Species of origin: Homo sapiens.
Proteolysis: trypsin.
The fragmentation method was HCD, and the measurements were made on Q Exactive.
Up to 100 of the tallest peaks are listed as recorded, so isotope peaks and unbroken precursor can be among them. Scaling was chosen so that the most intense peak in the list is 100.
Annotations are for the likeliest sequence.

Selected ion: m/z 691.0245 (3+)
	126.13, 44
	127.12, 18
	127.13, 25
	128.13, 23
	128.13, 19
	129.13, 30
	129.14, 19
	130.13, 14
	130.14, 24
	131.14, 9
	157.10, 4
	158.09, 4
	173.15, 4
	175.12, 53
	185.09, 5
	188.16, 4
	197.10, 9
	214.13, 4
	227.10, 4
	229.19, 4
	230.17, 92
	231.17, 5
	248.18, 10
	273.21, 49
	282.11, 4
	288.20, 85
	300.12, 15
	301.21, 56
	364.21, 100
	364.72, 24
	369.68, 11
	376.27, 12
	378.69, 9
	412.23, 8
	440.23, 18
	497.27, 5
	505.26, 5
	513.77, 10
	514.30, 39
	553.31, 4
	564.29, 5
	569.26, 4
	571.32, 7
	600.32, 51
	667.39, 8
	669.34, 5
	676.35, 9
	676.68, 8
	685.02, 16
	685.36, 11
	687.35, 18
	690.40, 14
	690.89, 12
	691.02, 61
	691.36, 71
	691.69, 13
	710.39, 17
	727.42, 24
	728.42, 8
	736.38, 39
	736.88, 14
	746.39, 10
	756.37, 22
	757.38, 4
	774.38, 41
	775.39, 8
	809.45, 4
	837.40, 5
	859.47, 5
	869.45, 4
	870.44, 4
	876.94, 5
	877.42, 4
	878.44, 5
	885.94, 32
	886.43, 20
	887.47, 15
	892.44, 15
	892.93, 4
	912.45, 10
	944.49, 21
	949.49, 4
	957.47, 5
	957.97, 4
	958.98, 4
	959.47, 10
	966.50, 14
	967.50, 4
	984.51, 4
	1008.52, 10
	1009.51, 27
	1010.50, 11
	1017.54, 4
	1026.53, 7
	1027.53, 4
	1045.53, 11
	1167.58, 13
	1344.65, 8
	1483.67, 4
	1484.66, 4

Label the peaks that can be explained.
reporter ion at 126.13 | reporter ion at 127.12 | reporter ion at 127.13 | reporter ion at 128.13 | reporter ion at 128.13 | reporter ion at 129.13 | reporter ion at 129.14 | reporter ion at 130.13 | reporter ion at 130.14 | reporter ion at 131.14 | internal-PS-CO at 157.10 | y(1)-NH3 at 158.09 | y(1) at 175.12 | internal-PS at 185.09 | internal-GR at 214.13 | internal-PE at 227.10 | tag ion at 230.17 | tag ion isotope at 231.17 | a(1) at 273.21 | internal-PSD-H2O at 282.11 | y(2) at 288.20 | internal-PSD at 300.12 | b(1) at 301.21 | y(6)^2 at 364.21 | y(6)^2 isotope at 364.72 | internal-GRPE at 440.23 | y(4)-NH3 at 497.27 | y(9)-NH3^2 at 505.26 | y(9)^2 at 513.77 | y(4) at 514.30 | y(10)^2 at 564.29 | b(4) at 600.32 | b(5)-H2O at 669.34 | prec-H2O^3 at 685.02 | prec-H2O^3 isotope at 685.36 | b(5) at 687.35 | prec^3 at 691.02 | prec^3 isotope at 691.36 | prec^3 2nd isotope at 691.69 | y(6)-NH3 at 710.39 | y(6) at 727.42 | y(6) isotope at 728.42 | y(14)^2 at 736.38 | y(14)^2 isotope at 736.88 | a(6) at 746.39 | b(6)-H2O at 756.37 | b(6)-H2O isotope at 757.38 | b(6) at 774.38 | b(6) isotope at 775.39 | y(16)^2 at 837.40 | a(7) at 859.47 | y(17)-H2O^2 at 876.94 | y(17)-NH3^2 at 877.42 | y(17)^2 at 885.94 | y(17)^2 isotope at 886.43 | b(7) at 887.47 | b(16)^2 at 892.44 | b(16)^2 isotope at 892.93 | y(8)-NH3 at 912.45 | b(8) at 944.49 | y(9)-H2O at 1008.52 | y(9)-NH3 at 1009.51 | y(9)-NH3 isotope at 1010.50 | a(9) at 1017.54 | y(9) at 1026.53 | y(9) isotope at 1027.53 | b(9) at 1045.53 | y(11)-NH3 at 1167.58 | b(12) at 1344.65

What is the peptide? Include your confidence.
(+229.16)-APSDSSLGTPSDGRPELR
Match confidence: confident, 99%

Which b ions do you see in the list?
b1, b4, b5, b6, b7, b8, b9, b12 and b16.

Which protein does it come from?
Cdc42-interacting protein 4 (TRIP10, Q15642), residues 294 to 311.

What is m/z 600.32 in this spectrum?
m/z: 600.32 | Ion: b(4) | Description: the first 4 residues (APSD), charge 1+

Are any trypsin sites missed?
No missed sites.